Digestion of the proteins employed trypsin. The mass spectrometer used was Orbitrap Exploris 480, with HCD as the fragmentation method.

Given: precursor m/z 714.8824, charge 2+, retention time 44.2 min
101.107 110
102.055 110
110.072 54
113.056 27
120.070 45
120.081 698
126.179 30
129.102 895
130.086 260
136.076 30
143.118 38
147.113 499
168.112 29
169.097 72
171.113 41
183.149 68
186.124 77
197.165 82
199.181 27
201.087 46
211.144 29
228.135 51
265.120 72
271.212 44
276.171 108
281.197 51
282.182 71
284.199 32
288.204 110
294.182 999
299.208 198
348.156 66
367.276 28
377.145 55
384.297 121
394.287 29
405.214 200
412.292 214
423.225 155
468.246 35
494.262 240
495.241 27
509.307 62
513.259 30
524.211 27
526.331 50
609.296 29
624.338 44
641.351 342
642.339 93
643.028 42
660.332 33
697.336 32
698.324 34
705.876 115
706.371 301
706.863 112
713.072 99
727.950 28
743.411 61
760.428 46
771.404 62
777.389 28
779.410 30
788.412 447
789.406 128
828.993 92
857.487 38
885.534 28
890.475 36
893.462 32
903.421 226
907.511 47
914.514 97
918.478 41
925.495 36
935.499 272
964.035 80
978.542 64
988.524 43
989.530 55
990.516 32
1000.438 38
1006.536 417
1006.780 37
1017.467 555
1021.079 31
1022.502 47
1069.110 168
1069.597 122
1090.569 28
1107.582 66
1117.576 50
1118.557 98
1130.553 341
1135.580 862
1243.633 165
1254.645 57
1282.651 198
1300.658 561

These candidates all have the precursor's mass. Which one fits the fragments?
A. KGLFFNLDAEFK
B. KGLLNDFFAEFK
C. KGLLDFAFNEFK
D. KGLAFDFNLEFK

Answer B: KGLLNDFFAEFK. b and y ions matched: 15 for A, 17 for B, 13 for C and 13 for D.

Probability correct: 0.99
Explained peaks:
294.182 → y2
129.102 → y1-18
1135.580 → b10
120.081 → F immonium
1300.658 → y11
1017.467 → y8
147.113 → y1
1006.536 → b9
1130.553 → y9
706.371 → p-17(2+)
935.499 → b8
130.086 → y1-17
494.262 → y4
903.421 → y7
412.292 → b4
405.214 → y3-18
299.208 → b3
1282.651 → b11
1243.633 → y10
423.225 → y3
384.297 → a4
705.876 → p-18(2+)
102.055 → E immonium
101.107 → a1
276.171 → y2-18
1118.557 → b10-17
186.124 → b2
169.097 → b2-17
282.182 → b3-17
1107.582 → a10
348.156 → internal-FAE
978.542 → a9
509.307 → b5-17
771.404 → b7-17
1254.645 → a11
377.145 → internal-NDF
228.135 → internal-LN
281.197 → b3-18
1117.576 → b10-18
526.331 → b5
907.511 → a8
201.087 → internal-AE
624.338 → b6-17
271.212 → a3
988.524 → b9-18
171.113 → internal-GL
918.478 → b8-17
143.118 → internal-GL-28
1000.438 → y8-17
284.199 → internal-GLL
168.112 → b2-18
524.211 → internal-NDFF